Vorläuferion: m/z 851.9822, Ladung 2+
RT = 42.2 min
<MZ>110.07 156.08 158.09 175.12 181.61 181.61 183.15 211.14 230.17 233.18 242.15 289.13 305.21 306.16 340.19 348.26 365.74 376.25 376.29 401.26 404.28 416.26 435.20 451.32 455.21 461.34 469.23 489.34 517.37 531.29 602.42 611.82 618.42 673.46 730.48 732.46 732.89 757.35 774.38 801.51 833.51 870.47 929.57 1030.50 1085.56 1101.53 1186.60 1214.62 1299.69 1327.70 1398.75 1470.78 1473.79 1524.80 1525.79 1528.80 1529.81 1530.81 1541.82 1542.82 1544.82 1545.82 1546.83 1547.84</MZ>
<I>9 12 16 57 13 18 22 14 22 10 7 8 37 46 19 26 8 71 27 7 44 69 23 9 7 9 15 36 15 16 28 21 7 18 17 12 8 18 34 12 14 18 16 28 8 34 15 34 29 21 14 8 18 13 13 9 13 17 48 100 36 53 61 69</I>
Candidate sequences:
- [TMTpro]-AILAGAQPIEEMR (high, 99%)
Modified residues: a TMTpro tag on the N-terminus
Elemental formula: C68[13C]7H128N18[15N]2O22S
Precursor error: +5.3 ppm
Share of listed intensity explained: 40%
Taxon: Homo sapiens
Identified fragments:
| m/z | ion |
|---|---|
| 158.09 | y1-NH3 |
| 175.12 | y1 |
| 242.15 | int. LAG |
| 289.13 | y2-NH3 |
| 305.21 | tag ion |
| 306.16 | y2 |
| 340.19 | int. PIE |
| 348.26 | a1 |
| 376.25 | b1 |
| 435.20 | y3 |
| 461.34 | a2 |
| 469.23 | int. PIEE |
| 489.34 | b2 |
| 602.42 | b3 |
| 673.46 | b4 |
| 730.48 | b5 |
| 757.35 | y6-NH3 |
| 774.38 | y6 |
| 801.51 | b6 |
| 929.57 | b7 |
| 1030.50 | y9 |
| 1101.53 | y10 |
| 1214.62 | y11 |
| 1327.70 | y12 |

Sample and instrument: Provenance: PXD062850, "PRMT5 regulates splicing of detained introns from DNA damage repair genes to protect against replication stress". Origin (species): Homo sapiens. Recorded for this sample: material: Merkel cell carcinoma cells. enzyme=trypsin. The spectra come from Orbitrap Eclipse, and fragmentation was by HCD.